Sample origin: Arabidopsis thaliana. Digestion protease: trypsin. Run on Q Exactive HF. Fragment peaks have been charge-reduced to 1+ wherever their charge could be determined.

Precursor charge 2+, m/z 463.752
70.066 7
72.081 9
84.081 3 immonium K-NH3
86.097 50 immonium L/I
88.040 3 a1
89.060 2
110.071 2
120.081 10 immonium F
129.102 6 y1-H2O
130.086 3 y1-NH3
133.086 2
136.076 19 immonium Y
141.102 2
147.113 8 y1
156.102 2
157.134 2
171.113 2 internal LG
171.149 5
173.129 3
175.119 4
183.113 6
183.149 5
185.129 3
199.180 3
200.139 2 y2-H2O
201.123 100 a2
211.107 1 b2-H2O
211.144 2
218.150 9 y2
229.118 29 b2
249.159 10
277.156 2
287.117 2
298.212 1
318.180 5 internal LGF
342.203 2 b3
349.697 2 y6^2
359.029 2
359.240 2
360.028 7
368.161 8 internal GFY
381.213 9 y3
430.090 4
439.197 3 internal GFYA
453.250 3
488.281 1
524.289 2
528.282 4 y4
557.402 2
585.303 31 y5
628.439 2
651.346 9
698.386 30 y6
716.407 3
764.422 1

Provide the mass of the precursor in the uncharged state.
925.489 Da, where the mass equals 2 times (m/z − 1.00728).

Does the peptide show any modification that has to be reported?
No modifications to list.

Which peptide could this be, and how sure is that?
DLLGFYAK
Probability correct: 99%

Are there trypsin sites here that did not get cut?
Count: 0.

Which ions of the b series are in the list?
b2 and b3.

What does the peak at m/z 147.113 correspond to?
You are looking at y1 at m/z 147.113, which corresponds to the last residue (K), charge 1+.